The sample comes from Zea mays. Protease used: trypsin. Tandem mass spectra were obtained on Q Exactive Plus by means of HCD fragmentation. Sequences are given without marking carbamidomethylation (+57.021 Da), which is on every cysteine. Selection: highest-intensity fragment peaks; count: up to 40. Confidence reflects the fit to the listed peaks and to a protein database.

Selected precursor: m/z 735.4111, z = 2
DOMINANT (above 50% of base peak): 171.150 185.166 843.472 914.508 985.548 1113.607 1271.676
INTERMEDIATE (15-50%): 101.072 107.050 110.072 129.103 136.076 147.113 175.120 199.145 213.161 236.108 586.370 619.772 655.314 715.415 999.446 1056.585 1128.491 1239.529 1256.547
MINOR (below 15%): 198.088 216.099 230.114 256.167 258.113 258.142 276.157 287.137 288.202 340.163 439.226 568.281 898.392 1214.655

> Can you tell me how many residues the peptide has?
Its length is 15 residues.

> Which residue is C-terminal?
Arginine, written R.

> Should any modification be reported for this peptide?
No modifications to list.

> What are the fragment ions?
mz,ion
175.120,y1
288.202,y2
586.370,y5
715.415,y6
843.472,y7
914.508,y8
985.548,y9
1056.585,y10
1113.607,y11
1214.655,y12
1271.676,y13
199.145,b2
256.167,b3
171.150,a2
198.088,internal GTG-H2O
216.099,internal GTG
230.114,internal TGA
258.113,internal QE
258.142,internal VGT
287.137,internal GTGA
101.072,Q immonium

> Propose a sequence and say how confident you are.
1) VVGTGAAAQEGQLIR (prob. 99%)

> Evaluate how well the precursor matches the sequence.
The deviation from the calculated m/z of 735.4072 is +5.3 ppm.

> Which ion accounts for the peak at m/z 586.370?
For m/z 586.370, the assignment is y5: the last 5 residues (GQLIR), charge 1+.